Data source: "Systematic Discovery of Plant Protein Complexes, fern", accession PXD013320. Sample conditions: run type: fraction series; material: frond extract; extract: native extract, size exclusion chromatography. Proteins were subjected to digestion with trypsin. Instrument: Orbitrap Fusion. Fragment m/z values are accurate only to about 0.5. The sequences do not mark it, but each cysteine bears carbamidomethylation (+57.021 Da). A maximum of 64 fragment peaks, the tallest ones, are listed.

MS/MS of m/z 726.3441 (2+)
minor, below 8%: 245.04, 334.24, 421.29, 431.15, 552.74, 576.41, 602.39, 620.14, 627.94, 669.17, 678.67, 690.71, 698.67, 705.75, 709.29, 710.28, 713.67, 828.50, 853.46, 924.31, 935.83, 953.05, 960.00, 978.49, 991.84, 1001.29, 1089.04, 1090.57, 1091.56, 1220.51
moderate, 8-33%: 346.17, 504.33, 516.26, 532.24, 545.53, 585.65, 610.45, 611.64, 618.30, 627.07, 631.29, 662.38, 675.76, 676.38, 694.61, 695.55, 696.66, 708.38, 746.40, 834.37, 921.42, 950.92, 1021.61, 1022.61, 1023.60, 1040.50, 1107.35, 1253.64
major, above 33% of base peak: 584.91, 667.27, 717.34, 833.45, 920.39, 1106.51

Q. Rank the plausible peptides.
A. {"TPFWSSDDDLLR": "99%"}

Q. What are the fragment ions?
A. 516.26 = y4 | 631.29 = y5 | 746.40 = y6 | 833.45 = y7 | 920.39 = y8 | 1106.51 = y9 | 1253.64 = y10 | 675.76 = y11++ | 346.17 = b3 | 532.24 = b4 | 618.30 = y10-H2O++ | 504.33 = a4 | 717.34 = precursor-H2O++ | 834.37 = y7 13C | 921.42 = y8 13C | 1107.35 = y9 13C

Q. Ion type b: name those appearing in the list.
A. b3 and b4.